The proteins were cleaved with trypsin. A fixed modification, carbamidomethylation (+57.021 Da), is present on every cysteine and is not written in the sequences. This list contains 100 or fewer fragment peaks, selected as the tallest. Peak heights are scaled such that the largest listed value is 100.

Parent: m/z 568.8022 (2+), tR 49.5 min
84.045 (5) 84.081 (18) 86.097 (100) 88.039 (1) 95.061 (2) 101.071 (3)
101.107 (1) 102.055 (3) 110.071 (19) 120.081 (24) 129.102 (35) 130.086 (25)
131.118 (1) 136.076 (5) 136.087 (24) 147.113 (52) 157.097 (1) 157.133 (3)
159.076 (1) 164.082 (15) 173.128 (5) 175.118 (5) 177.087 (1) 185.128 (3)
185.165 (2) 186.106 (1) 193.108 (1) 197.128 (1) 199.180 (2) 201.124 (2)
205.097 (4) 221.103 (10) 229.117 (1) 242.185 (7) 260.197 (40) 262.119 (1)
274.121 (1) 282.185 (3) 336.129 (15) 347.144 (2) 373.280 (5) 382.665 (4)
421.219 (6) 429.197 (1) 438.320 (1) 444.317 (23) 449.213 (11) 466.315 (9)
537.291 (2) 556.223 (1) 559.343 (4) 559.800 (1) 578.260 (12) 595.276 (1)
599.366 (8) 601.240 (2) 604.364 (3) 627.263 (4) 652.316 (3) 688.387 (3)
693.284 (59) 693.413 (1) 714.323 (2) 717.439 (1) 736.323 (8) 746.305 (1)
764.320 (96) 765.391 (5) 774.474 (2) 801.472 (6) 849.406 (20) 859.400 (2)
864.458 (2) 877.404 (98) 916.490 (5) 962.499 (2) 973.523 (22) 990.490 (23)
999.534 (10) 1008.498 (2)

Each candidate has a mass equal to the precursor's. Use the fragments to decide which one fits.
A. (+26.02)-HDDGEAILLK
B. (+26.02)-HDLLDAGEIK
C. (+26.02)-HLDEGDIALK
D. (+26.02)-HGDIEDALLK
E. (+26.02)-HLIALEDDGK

Answer D: (+26.02)-HGDIEDALLK. A count of matched b and y ions gives 9 for A, 6 for B, 11 for C, 20 for D and 4 for E.

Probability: 85%
Ions assigned: 147.113 [y1], 260.197 [y2], 373.280 [y3], 444.317 [y4], 559.343 [y5], 688.387 [y6], 801.472 [y7], 916.490 [y8], 973.523 [y9], 164.082 [b1], 221.103 [b2], 336.129 [b3], 449.213 [b4], 578.260 [b5], 693.284 [b6], 347.144 [b6²⁺], 764.320 [b7], 382.665 [b7²⁺], 877.404 [b8], 990.490 [b9], 129.102 [y1-H2O], 130.086 [y1-NH3], 242.185 [y2-H2O], 746.305 [b7-H2O], 859.400 [b8-H2O], 136.087 [a1], 193.108 [a2], 421.219 [a4], 736.323 [a7], 849.406 [a8], 962.499 [a9], 559.800 [prec-H2O²⁺], 157.133 [AL-CO internal], 185.128 [AL internal], 201.124 [DI-CO internal], 229.117 [DI internal], 429.197 [IEDA internal], 84.045 [Imm-E-H2O], 84.081 [Imm-K-NH3], 86.097 [Imm-L/I], 88.039 [Imm-D], 101.107 [Imm-K], 102.055 [Imm-E], 110.071 [Imm-H]